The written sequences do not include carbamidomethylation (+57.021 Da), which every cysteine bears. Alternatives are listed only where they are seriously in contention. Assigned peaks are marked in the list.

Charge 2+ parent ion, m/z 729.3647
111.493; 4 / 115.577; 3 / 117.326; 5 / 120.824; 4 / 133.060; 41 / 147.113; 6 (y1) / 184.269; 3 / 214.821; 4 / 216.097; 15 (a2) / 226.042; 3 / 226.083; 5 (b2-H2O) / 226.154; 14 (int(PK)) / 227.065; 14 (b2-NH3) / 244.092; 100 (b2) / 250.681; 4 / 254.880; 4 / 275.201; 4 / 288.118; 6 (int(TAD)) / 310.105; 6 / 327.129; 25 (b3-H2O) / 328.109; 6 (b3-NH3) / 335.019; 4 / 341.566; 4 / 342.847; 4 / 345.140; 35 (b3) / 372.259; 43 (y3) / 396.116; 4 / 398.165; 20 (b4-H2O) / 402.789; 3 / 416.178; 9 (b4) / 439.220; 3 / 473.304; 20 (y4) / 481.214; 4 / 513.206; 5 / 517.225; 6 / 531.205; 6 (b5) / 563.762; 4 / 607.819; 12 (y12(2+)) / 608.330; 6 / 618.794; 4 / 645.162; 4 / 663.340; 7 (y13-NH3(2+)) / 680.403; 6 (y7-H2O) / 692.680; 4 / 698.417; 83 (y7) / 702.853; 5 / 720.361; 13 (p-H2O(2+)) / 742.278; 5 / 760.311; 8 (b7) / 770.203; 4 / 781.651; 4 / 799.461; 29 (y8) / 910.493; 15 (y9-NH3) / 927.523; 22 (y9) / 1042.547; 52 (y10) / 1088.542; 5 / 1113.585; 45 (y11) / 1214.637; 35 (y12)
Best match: DQTADQTPGATPKK
Reliability: 0.99
Alternative assignments: -
Modified residues: none
Elemental formula: C60H100N18O24
Calculated mass: 1456.7158 Da
Error: -0.6 ppm
Intensity explained: 79%
Bonds covered: 9 of 13
From protein: Splicing factor 3B subunit 1 (SF3B1, O75533)
Protein's organism: Homo sapiens
Stretches of unproven order: D1-Q2, P8-A10, P12-K13

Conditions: The sample is from Homo sapiens. The experiment used HCD for fragmentation.